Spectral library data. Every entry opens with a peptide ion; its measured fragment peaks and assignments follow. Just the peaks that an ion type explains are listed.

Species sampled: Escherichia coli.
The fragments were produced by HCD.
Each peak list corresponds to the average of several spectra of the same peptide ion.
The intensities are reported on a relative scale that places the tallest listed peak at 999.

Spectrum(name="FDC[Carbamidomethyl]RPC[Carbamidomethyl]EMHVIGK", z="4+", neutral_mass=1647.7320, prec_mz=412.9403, peakList={120.081: (999, "imm. F"), 129.102: (282, "y1-H2O"), 130.086: (136, "y1-NH3"), 147.113: (133, "y1"), 185.165: (36, "int. VI-CO"), 186.123: (49, "y2-H2O"), 187.108: (25, "y2-NH3"), 204.134: (146, "y2"), 209.140: (22, "int. HV-CO"), 213.159: (24, "int. VI"), 235.108: (36, "a2"), 237.135: (34, "int. HV"), 263.103: (23, "b2"), 269.106: (22, "int. MH"), 277.176: (25, "y5++"), 317.138: (19, "int. C[Carbamidomethyl]R"), 317.218: (84, "y3"), 416.286: (52, "y4"), 432.167: (22, "int. DC[Carbamidomethyl]R"), 462.886: (32, "y11+++"), 553.346: (36, "y5")})
Confidence: near certain, 99%

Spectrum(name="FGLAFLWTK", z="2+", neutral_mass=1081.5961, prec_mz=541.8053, peakList={84.081: (85, "imm. K-NH3"), 86.097: (999, "imm. L/I"), 120.081: (957, "imm. F"), 129.102: (132, "y1-H2O"), 130.086: (45, "y1-NH3"), 143.118: (41, "int. GL-CO"), 147.113: (101, "y1"), 157.133: (54, "int. LA-CO"), 159.092: (94, "imm. W"), 171.113: (32, "int. GL"), 177.102: (107, "a2"), 185.128: (48, "int. LA"), 191.118: (18, "int. AF-CO"), 205.097: (242, "b2"), 219.113: (50, "int. AF"), 230.150: (27, "y2-H2O"), 233.165: (20, "int. FL-CO"), 242.150: (40, "int. GLA"), 248.160: (126, "y2"), 261.158: (35, "int. FL"), 288.134: (23, "int. WT"), 300.170: (17, "b3-H2O"), 318.181: (88, "b3"), 361.223: (21, "a4"), 389.218: (36, "b4"), 434.239: (164, "y3"), 518.277: (20, "b5-H2O"), 547.323: (76, "y4"), 694.392: (118, "y5"), 765.429: (167, "y6"), 878.510: (38, "y7"), 935.534: (89, "y8")})
Confidence: near certain, 99%

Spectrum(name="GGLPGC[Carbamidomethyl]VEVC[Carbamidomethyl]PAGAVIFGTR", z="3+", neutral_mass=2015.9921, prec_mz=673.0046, peakList={175.119: (357, "y1"), 226.118: (190, "int. PAG"), 228.134: (94, "b3"), 315.111: (166, "int. PGC[Carbamidomethyl]"), 333.188: (189, "y3"), 414.181: (183, "int. PGC[Carbamidomethyl]V"), 480.259: (532, "y4"), 494.784: (296, "y10++"), 543.223: (320, "int. PGC[Carbamidomethyl]VE"), 593.341: (778, "y5"), 642.293: (259, "int. PGC[Carbamidomethyl]VEV"), 692.411: (380, "y6"), 763.446: (211, "y7"), 820.468: (894, "y8"), 891.504: (221, "y9"), 988.557: (999, "y10"), 1148.580: (91, "y11")})
Confidence: near certain, 99%

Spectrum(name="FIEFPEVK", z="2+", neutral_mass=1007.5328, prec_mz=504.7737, peakList={70.066: (138, "imm. P"), 72.081: (174, "imm. V"), 84.045: (35, "imm. E-H2O"), 84.081: (64, "imm. K-NH3"), 86.097: (999, "imm. L/I"), 102.055: (34, "imm. E"), 120.081: (871, "imm. F"), 129.102: (105, "y1-H2O"), 130.086: (44, "y1-NH3"), 147.113: (94, "y1"), 199.107: (26, "int. PE-CO"), 201.123: (61, "int. EV-CO"), 215.139: (38, "int. IE-CO"), 227.102: (162, "int. PE"), 228.170: (17, "y2-H2O"), 229.118: (32, "int. EV"), 233.165: (713, "a2"), 243.133: (44, "int. IE"), 245.129: (16, "int. FP"), 246.181: (157, "y2"), 249.123: (26, "int. EF-CO"), 261.159: (120, "b2"), 277.118: (44, "int. EF"), 326.171: (114, "int. PEV"), 357.213: (16, "y3-H2O"), 375.224: (13, "y3"), 390.202: (36, "b3"), 472.276: (330, "y4"), 601.333: (15, "y5-H2O"), 619.344: (121, "y5"), 730.375: (81, "y6-H2O"), 748.386: (246, "y6"), 861.471: (49, "y7")})
Confidence: near certain, 99%

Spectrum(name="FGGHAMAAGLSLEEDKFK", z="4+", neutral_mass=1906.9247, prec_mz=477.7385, peakList={120.081: (999, "imm. F"), 129.103: (552, "y1-H2O"), 130.087: (175, "y1-NH3"), 147.113: (184, "y1"), 252.110: (57, "int. GGH"), 294.182: (126, "y2"), 323.146: (59, "int. GGHA"), 422.273: (65, "y3"), 470.216: (62, "b5"), 537.304: (53, "y4"), 666.348: (93, "y5"), 672.292: (44, "b7"), 795.388: (112, "y6"), 800.352: (96, "b9"), 908.472: (43, "y7"), 995.507: (85, "y8")})
Confidence: near certain, 99%